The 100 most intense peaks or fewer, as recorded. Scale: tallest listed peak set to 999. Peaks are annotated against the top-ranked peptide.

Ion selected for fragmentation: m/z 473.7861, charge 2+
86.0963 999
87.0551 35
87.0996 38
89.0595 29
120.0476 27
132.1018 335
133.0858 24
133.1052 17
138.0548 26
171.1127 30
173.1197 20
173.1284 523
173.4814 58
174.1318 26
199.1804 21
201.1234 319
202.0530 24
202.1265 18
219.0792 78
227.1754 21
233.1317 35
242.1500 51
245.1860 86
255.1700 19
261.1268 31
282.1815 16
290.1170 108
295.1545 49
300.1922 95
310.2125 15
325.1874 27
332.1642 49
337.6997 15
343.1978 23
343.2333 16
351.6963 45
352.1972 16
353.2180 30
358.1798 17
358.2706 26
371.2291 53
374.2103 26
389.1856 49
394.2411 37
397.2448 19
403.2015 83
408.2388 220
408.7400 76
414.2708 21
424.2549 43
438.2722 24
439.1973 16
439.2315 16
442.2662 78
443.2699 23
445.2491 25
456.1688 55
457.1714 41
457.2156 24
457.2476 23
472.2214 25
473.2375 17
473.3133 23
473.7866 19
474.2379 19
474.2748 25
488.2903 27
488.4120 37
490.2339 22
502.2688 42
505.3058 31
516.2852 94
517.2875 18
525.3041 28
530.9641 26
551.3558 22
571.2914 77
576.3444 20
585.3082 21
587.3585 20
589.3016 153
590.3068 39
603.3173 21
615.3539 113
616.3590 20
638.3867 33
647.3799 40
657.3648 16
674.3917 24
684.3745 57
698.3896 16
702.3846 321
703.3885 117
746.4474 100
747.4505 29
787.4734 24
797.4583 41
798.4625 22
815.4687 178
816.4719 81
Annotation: 86.0963: imm. L/I, 87.0996: imm. L/I M+1, 132.1018: y1, 133.1052: y1 M+1, 171.1127: internal VA, 173.1284: a2, 174.1318: a2 M+1, 201.1234: b2, 202.1265: b2 M+1, 219.0792: internal AM(ox), 227.1754: y2-H2O, 233.1317: internal M(ox)L-CO, 242.1500: internal VAA, 245.1860: y2, 261.1268: internal M(ox)L, 282.1815: b3-H2O, 290.1170: internal AAM(ox), 300.1922: b3, 332.1642: internal AM(ox)L, 343.2333: a4, 353.2180: b4-H2O, 358.2706: y3, 371.2291: b4, 374.2103: internal M(ox)LL, 389.1856: internal VAAM(ox), 403.2015: internal AAM(ox)L, 414.2708: a5, 424.2549: b5-H2O, 442.2662: b5, 443.2699: b5 M+1, 445.2491: internal AM(ox)LL, 473.7866: prec^2+, 505.3058: y4, 525.3041: b6-CH4SO, 571.2914: b6-H2O, 576.3444: y5, 589.3016: b6, 590.3068: b6 M+1, 638.3867: b7-CH4SO, 647.3799: y6, 674.3917: a7, 684.3745: b7-H2O, 702.3846: b7, 703.3885: b7 M+1, 746.4474: y7, 747.4505: y7 M+1, 787.4734: a8, 797.4583: b8-H2O, 798.4625: b8-H2O M+1, 815.4687: b8, 816.4719: b8 M+1
Plausible peptides: {"SLVAAM(ox)LLL": "99%"}
Modifications: oxidation on M6 | Matched intensity: 74% | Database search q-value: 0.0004 | Source protein: Endoplasmic reticulum chaperone BiP (HSPA5, P11021) | Protein positions: 4-12 | Protein's organism: Homo sapiens | Observed mass: 945.558 Da | Order not fixed by the main ion series: S1-L2

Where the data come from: Source organism: Homo sapiens. The sample: run type: fraction series; strain: SK-N-MC expressing HLA-A*02:01; material: cells; health: Ewing sarcoma; treatment: interferon gamma; dose: 100 IU/mL; time: 24 h; extract: HLA class I peptides (bb7.2 immunoprecipitation); fraction: 8. No protease digestion was performed before the peptides were measured. Spectra were recorded on Orbitrap Fusion using HCD fragmentation.